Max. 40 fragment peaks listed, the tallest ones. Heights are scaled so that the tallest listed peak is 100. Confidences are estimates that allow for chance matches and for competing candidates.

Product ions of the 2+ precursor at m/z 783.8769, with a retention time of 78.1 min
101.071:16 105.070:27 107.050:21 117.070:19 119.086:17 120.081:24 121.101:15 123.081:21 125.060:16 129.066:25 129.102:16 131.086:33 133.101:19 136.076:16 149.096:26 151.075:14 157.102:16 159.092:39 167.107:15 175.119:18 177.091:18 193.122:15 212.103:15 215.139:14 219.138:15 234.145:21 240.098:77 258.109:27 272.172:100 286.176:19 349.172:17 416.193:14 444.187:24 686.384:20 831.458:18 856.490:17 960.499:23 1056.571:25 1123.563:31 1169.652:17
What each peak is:
Imm-Q: 101.071
y1-18: 129.102
Imm-Y: 136.076
Imm-W: 159.092
y2: 234.145
b2-18: 240.098
b2: 258.109
y3: 349.172
a3: 416.193
b3: 444.187
y7: 831.458
y8: 960.499
y9: 1123.563
Best candidate: [Acetyl]-SQWYELQQLDSK - 0.99
PTMs: acetylation on the N-terminus
Chemical formula: C70H103N17O24
Calculated monoisotopic mass: 1565.7362 Da
Precursor error: +2.0 ppm
Share of listed intensity explained: 36%
From protein: Signal transducer and activator of transcription 1-alpha/beta (STAT1, P42224)
Species: Homo sapiens
Order taken from the database: S1-Q2, L6-L9, S11-K12
Likely co-fragmented peptide: TIAIIAEGIPEALTR [z=2] - y1 175.119, b2 215.139, b3 286.176, y6 686.384, y8 856.490, y10 1056.571, y11 1169.652

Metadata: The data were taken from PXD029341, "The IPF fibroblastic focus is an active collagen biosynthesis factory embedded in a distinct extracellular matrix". The sample is from Homo sapiens. Laser capture microdissection coupled proteomics of lung tissue regions from idiopathic pulmonary fibrosis (IPF) specimens: fibroblastic focus, mature scar and adjacent alveoli, compared with alveoli from non-fibrotic controls. The study asks how protein composition differs between these spatial regions. Protein digestion was performed with trypsin. Setup: Q Exactive HF, HCD.